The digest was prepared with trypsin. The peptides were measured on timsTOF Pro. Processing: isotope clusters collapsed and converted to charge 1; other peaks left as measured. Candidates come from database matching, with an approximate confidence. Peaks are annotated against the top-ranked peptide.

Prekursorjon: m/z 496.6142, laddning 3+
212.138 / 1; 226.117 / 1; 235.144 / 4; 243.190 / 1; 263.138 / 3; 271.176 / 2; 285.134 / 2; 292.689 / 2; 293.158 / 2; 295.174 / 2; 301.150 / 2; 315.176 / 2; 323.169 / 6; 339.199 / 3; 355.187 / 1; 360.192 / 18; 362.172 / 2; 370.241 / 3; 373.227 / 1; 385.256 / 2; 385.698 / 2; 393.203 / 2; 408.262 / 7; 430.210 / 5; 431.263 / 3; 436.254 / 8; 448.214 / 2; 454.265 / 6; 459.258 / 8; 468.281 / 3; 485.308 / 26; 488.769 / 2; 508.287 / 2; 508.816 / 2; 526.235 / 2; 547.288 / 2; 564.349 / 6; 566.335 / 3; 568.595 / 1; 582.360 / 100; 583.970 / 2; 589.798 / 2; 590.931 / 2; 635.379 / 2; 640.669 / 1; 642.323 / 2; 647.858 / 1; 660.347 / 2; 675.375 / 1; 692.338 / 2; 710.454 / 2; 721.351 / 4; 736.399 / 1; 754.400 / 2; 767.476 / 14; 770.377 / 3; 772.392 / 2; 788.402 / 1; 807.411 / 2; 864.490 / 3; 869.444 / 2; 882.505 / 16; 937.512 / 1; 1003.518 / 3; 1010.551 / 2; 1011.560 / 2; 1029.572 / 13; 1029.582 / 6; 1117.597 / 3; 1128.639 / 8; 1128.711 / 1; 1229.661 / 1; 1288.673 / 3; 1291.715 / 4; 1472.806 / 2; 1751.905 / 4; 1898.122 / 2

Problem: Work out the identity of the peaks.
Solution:
485.308 → y4
582.360 → y5 +P
710.454 → y6 +K
767.476 → y7 +G
882.505 → y8 +D
1029.572 → y9 +F
1128.639 → y10 +V
1291.715 → y11 +Y
360.192 → b3 +PVY
459.258 → b4 +V
721.351 → b6 +FD
1003.518 → b9 +GKP
370.241 → y3-H2O
468.281 → y4-NH3
864.490 → y8-H2O
1011.560 → y9-H2O
431.263 → a4
226.117 → internal PQ
235.144 → internal VY-CO
263.138 → internal VY
301.150 → internal DGK
323.169 → internal PPQ
339.199 → internal PQL
362.172 → internal VFD
436.254 → internal PPQL

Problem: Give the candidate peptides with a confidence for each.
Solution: PVYVFDGKPPQLK (confidence 0.99)

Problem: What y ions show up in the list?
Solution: y4, y5, y6, y7, y8, y9, y10 and y11.

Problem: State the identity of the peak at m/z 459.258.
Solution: Ion: b4. m/z: 459.258. Corresponds to the first 4 residues (PVYV), charge 1+.

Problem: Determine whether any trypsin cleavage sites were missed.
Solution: Missed sites: 0.

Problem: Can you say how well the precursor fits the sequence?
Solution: The calculated m/z comes out at 496.6134, for an error of +1.6 ppm.